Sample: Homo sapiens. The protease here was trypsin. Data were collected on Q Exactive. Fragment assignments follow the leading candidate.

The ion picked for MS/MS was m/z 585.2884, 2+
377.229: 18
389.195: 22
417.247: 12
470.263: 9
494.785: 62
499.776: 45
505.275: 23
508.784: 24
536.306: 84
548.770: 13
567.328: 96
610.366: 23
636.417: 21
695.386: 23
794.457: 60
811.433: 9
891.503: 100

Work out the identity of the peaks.
891.503: y8
567.328: y5
536.306: parent-H3PO4^2+
494.785: y9^2+
794.457: y7
695.386: y6
505.275: b5-H3PO4

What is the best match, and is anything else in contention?
T(+79.97)PPVQPPPTR
Reliability: secure

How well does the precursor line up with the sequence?
The error is -1.6 ppm relative to the theoretical m/z of 585.2894.

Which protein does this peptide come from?
Centrosomal protein CCDC61 (CCDC61, Q9Y6R9), residues 285 to 294.